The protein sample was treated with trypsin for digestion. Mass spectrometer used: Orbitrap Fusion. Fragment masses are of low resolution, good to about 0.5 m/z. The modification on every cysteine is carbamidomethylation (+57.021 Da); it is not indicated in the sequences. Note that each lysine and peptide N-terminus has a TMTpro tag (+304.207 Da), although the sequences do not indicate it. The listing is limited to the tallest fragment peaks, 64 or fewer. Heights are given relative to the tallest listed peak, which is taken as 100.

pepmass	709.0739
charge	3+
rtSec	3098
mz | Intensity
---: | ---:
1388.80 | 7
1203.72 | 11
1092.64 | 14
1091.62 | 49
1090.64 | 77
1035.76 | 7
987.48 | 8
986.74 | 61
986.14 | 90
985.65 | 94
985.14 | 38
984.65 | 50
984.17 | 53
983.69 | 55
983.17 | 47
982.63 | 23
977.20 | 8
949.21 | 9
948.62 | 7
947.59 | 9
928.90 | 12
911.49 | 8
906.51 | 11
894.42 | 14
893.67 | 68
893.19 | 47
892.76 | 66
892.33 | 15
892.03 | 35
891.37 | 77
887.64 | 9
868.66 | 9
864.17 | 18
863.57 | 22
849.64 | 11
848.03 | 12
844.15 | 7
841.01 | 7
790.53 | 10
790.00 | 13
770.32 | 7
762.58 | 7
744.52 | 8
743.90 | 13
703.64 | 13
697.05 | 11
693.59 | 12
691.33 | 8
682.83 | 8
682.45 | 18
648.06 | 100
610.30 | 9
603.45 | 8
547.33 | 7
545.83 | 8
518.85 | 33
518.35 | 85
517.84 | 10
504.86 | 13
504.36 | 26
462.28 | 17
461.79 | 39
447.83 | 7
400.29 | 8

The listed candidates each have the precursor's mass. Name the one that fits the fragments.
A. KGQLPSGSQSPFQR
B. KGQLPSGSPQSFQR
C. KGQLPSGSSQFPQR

C. The matched b and y ions number 14 for A, 12 for B and 16 for C.

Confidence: confident, 99%
Ion assignments:
| m/z | ion |
|---|---|
| 400.29 | y3 |
| 461.79 | b3²⁺ |
| 518.35 | b4²⁺ |
| 545.83 | y10²⁺ |
| 547.33 | y4 |
| 610.30 | b6²⁺ |
| 682.45 | b8²⁺ |
| 762.58 | y6 |
| 790.00 | b10²⁺ |
| 863.57 | b11²⁺ |
| 906.51 | y8 |
| 1035.76 | b4 |
| 1090.64 | y10 |
| 1091.62 | y10 isotope |
| 1203.72 | y11 |
| 1388.80 | y13 |